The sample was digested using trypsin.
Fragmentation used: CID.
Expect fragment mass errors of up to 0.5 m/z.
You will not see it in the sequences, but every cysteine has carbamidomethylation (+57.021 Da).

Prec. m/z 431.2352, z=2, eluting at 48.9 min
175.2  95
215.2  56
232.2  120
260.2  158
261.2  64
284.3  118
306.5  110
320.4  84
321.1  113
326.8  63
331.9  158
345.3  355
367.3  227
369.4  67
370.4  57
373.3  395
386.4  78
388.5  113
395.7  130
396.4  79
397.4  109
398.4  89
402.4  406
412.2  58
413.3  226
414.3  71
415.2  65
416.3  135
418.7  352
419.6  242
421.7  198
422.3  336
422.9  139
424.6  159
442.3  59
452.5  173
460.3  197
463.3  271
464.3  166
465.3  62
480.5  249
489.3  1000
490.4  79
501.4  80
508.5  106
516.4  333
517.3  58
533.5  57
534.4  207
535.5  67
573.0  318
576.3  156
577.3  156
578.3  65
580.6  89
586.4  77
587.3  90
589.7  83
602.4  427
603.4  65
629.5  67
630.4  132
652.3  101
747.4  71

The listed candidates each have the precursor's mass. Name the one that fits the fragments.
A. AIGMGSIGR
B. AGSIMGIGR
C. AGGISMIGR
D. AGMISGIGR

It's D: AGMISGIGR. Matching b and y ions: 8 for A, 10 for B, 8 for C and 13 for D.

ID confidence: confident
Labelled peaks: y1 (175.2), y2-17 (215.2), y2 or a3 (232.2), b3 (260.2), y3 (345.3), y7^2 (367.3), b4 (373.3), y4 (402.4), p-18^2 (422.3), b5-18 (442.3), b5 (460.3), y5 (489.3), y5 M+1 (490.4), y6 (602.4), y6 M+1 (603.4), b7 (630.4)